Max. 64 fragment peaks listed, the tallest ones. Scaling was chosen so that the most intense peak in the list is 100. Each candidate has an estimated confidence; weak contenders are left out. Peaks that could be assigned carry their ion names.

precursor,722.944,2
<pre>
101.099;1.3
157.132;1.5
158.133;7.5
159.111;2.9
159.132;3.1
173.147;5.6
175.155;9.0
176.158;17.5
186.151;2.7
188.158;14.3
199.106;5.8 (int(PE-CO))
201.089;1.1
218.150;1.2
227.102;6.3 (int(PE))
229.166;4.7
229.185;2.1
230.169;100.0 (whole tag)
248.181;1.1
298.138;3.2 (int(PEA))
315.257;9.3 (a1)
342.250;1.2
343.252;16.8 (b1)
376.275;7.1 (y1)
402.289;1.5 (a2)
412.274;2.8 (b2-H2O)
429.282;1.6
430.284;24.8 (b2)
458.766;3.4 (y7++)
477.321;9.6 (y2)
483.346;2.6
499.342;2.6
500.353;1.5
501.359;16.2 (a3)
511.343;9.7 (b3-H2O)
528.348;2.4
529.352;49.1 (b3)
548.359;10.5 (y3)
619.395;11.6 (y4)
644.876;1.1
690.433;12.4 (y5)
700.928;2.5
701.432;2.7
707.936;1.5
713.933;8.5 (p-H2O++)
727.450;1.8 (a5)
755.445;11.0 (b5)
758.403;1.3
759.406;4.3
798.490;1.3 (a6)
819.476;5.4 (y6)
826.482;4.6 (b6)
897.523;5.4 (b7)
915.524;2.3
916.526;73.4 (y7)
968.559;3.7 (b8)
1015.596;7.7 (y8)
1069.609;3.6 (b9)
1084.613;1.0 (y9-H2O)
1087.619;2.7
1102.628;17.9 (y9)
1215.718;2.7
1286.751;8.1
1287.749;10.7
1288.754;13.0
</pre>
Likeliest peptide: [TMT6plex]-ISVPEAAATK[TMT6plex] (high)
Chemical formula: C59[13C]8H115N13[15N]2O19
Explained intensity: 76%
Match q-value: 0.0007
Protein: Uncharacterized protein (HaLaN_13955, A0A699ZNA9)
Order taken from the database: none

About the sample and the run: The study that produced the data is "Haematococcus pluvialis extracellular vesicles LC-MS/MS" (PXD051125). Conditions of this sample: organism: Haematococcus pluvialis; material: extracellular vesicles from culture medium; treatment: high light (350 µmol/m2/s) and sodium acetate (45 mM) stress; extract: exosome protein extraction kit, tryptic peptides; method: TMT labelling, HPLC fractionation, LC-MS/MS. Protein digestion was performed with trypsin.